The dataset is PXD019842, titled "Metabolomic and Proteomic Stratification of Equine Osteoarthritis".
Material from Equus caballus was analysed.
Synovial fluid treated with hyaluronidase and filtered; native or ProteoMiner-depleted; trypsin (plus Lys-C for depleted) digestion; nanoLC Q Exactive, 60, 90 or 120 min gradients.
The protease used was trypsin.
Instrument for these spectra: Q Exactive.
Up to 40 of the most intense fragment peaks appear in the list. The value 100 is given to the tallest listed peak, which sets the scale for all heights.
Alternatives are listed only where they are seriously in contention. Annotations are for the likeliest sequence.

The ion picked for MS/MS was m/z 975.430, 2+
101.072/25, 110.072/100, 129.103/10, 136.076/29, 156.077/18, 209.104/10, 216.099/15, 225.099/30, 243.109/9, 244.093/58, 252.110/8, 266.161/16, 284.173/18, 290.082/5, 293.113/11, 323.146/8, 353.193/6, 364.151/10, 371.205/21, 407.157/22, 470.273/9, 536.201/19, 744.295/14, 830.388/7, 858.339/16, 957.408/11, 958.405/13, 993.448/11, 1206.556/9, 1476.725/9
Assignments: 284.173 = y2 +HK | 371.205 = y3 +S | 470.273 = y4 +V | 830.388 = y7 +AC[+57.0215]E | 993.448 = y8 +Y | 1206.556 = y10 +NV | 244.093 = b2 +[+57.0215]-AD | 407.157 = b3 +Y | 536.201 = b4 +E | 744.295 = b6 +AH | 858.339 = b7 +N | 957.408 = b8 +V | 129.103 = y1-18 | 266.161 = y2-18 | 353.193 = y3-18 | 101.072 = a1 | 216.099 = a2 | 209.104 = AH internal | 225.099 = SH internal | 252.110 = HN internal | 290.082 = C[+57.0215]E internal | 293.113 = YE internal | 323.146 = AHN internal | 364.151 = YEA internal | 110.072 = Imm-H | 136.076 = Imm-Y | 958.405 = b8+i
Suggested sequence: [+57.0215]-ADYEAHNVYAC[+57.0215]EVSHK
Probability correct: 75%
Observed mass: 1948.845 Da